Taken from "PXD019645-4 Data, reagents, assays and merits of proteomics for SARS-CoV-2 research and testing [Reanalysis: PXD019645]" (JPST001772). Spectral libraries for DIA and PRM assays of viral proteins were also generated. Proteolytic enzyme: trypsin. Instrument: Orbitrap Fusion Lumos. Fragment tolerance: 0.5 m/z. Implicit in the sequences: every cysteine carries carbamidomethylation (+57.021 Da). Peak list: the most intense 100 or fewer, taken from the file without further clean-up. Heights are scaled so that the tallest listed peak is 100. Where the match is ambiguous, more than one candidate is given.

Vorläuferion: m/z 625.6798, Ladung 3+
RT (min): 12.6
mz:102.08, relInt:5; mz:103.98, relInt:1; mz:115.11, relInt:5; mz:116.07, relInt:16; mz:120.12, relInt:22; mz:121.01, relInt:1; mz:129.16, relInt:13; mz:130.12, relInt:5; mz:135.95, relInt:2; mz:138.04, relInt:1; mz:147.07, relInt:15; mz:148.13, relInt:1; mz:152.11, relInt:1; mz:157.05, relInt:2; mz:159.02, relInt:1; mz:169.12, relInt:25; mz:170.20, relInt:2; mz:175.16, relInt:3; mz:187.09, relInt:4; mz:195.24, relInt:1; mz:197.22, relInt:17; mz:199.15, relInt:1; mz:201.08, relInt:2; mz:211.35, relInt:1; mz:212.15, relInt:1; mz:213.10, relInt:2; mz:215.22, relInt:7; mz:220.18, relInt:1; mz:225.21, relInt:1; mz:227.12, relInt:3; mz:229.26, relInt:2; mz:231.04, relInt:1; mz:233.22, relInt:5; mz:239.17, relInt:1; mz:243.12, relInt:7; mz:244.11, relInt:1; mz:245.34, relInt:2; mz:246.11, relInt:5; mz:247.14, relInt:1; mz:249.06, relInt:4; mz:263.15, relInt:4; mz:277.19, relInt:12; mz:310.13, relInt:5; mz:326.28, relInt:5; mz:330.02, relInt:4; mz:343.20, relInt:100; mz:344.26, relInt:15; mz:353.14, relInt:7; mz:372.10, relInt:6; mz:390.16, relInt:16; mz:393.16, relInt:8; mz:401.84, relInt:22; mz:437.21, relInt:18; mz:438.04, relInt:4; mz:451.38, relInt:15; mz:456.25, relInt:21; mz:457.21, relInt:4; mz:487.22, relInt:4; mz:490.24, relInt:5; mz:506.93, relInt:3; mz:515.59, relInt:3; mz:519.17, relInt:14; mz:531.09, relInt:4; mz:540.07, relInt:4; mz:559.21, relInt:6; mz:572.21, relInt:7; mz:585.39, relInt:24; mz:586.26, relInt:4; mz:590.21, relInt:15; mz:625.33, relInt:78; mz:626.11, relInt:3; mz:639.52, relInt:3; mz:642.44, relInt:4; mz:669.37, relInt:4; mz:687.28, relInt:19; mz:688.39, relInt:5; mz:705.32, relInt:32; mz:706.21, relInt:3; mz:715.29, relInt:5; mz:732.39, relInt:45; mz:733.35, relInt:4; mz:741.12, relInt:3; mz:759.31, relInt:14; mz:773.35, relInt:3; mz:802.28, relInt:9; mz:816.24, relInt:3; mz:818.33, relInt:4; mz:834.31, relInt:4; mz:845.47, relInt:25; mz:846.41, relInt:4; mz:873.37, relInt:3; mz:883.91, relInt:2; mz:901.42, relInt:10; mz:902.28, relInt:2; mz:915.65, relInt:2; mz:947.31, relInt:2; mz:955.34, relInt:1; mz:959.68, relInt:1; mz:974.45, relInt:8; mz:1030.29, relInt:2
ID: KKFDADPVELFEIPVK
Reliability: 99%
Theoretical neutral mass: 1874.0190 Da
Precursor error: -0.7 ppm
Backbone bonds with an ion: 12 of 15
Precursor neutral mass: 1874.018 Da
Order not fixed by the main ion series: K1-D4
Labelled peaks: 343.20 -> y3, 732.39 -> y6, 705.32 -> b6, 845.47 -> y7, 585.39 -> y5, 401.84 -> b7++, 120.12 -> Imm-F, 456.25 -> y4, 687.28 -> b6-H2O, 451.38 -> b8++, 147.07 -> y1, 590.21 -> b5, 519.17 -> b4, 129.16 -> b2++ or y1-H2O, 901.42 -> b8, 802.28 -> b7, 974.45 -> y8, 353.14 -> b6++, 688.39 -> b6-H2O isotope, 246.11 -> y2, 846.41 -> y7 isotope, 733.35 -> y6 isotope, 457.21 -> y4 isotope, 586.26 -> y5 isotope, 706.21 -> b6 isotope, 902.28 -> b8 isotope